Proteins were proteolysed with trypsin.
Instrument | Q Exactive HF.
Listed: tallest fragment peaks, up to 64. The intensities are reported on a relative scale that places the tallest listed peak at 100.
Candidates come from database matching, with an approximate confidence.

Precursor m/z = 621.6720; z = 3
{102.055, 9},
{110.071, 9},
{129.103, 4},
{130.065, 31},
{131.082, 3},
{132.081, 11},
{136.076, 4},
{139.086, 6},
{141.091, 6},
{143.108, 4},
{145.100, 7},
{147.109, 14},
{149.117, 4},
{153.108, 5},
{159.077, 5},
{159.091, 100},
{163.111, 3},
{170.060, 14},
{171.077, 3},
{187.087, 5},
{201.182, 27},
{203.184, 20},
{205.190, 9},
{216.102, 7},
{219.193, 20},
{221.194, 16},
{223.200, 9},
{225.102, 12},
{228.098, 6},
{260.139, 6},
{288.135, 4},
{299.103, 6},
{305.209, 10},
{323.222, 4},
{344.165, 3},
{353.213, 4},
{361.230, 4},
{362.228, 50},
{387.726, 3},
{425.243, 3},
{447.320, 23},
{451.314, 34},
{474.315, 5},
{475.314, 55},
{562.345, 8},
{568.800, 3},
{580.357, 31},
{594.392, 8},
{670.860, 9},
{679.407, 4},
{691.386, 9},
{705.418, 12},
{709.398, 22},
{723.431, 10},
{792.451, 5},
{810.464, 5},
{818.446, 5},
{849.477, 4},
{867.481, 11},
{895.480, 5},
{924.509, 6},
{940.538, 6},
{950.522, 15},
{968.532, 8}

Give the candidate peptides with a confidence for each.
{"(+304.21)-GIFTSGTWEEK(+304.21)": "99%"}

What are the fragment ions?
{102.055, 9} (imm E),
{110.071, 9} (unknown),
{129.103, 4} (unknown),
{130.065, 31} (unknown),
{131.082, 3} (GT-CO internal),
{132.081, 11} (unknown),
{136.076, 4} (unknown),
{139.086, 6} (unknown),
{141.091, 6} (unknown),
{143.108, 4} (unknown),
{145.100, 7} (unknown),
{147.109, 14} (unknown),
{149.117, 4} (unknown),
{153.108, 5} (unknown),
{159.077, 5} (GT internal),
{159.091, 100} (imm W),
{163.111, 3} (unknown),
{170.060, 14} (unknown),
{171.077, 3} (unknown),
{187.087, 5} (unknown),
{201.182, 27} (unknown),
{203.184, 20} (unknown),
{205.190, 9} (unknown),
{216.102, 7} (unknown),
{219.193, 20} (unknown),
{221.194, 16} (unknown),
{223.200, 9} (unknown),
{225.102, 12} (unknown),
{228.098, 6} (unknown),
{260.139, 6} (TW-CO internal),
{288.135, 4} (TW internal),
{299.103, 6} (unknown),
{305.209, 10} (tag ion),
{323.222, 4} (unknown),
{344.165, 3} (unknown),
{353.213, 4} (unknown),
{361.230, 4} (unknown),
{362.228, 50} (b1),
{387.726, 3} (unknown),
{425.243, 3} (unknown),
{447.320, 23} (a2),
{451.314, 34} (y1),
{474.315, 5} (unknown),
{475.314, 55} (b2),
{562.345, 8} (y2-H2O),
{568.800, 3} (unknown),
{580.357, 31} (y2),
{594.392, 8} (a3),
{670.860, 9} (unknown),
{679.407, 4} (unknown),
{691.386, 9} (y3-H2O),
{705.418, 12} (b4-H2O),
{709.398, 22} (y3),
{723.431, 10} (b4),
{792.451, 5} (b5-H2O),
{810.464, 5} (b5),
{818.446, 5} (unknown),
{849.477, 4} (b6-H2O),
{867.481, 11} (b6),
{895.480, 5} (y4),
{924.509, 6} (unknown),
{940.538, 6} (a7),
{950.522, 15} (b7-H2O),
{968.532, 8} (b7)

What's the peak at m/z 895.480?
m/z: 895.480 | Ion: y4 | Description: the last 4 residues (WEEK), charge 1+

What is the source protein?
Rab3 GTPase-activating protein catalytic subunit (RAB3GAP1, A0A452DRR5), residues 51 to 61; the same sequence is also encoded elsewhere (other genes: 2).